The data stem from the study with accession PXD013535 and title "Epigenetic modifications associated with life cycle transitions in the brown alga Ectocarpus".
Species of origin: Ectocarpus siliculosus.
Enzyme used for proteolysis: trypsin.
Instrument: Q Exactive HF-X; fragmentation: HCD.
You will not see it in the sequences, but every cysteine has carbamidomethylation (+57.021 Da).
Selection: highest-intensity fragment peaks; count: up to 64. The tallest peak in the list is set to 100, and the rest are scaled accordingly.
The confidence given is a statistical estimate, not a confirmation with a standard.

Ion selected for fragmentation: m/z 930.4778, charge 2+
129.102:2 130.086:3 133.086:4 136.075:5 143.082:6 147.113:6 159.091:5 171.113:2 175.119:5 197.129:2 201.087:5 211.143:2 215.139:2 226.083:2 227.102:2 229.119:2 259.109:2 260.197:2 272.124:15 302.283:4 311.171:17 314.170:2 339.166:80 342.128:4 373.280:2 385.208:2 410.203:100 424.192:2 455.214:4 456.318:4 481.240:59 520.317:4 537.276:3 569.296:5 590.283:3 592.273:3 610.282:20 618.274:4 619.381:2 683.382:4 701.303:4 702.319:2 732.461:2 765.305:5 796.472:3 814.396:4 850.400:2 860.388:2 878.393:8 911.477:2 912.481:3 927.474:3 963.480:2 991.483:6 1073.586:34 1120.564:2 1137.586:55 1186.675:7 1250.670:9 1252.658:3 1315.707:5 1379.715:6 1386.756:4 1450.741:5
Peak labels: y1-H2O+ at 129.102, y1-NH3+ at 130.086, imm(Y) at 136.075, internal AA at 143.082, y1+ at 147.113, internal GL at 171.113, internal AE at 201.087, internal IP at 211.143, b3+ at 226.083, internal PE at 227.102, internal DL at 229.119, y2+ at 260.197, internal AAE at 272.124, a4+ at 311.171, internal AEI at 314.170, b4+ at 339.166, internal PED at 342.128, y3+ at 373.280, internal LAAE at 385.208, b5+ at 410.203, internal LYM(ox) at 424.192, internal IPED at 455.214, y4-CH4SO+ at 456.318, b6+ at 481.240, y4+ at 520.317, internal LYM(ox)L at 537.276, y9++ at 569.296, b7-H2O+ at 592.273, b7+ at 610.282, internal PEDLY at 618.274, y5-CH4SO+ at 619.381, y5+ at 683.382, y6-CH4SO+ at 732.461, y9-CH4SO+ at 1073.586, y9-NH3+ at 1120.564, y9+ at 1137.586, y10-CH4SO+ at 1186.675, y10+ at 1250.670, y11-CH4SO+ at 1315.707, y11+ at 1379.715, y12-CH4SO+ at 1386.756, y12+ at 1450.741
Sequences that fit:
- AN(-nh3)GLAAEIPEDLYM(ox)LIK | likely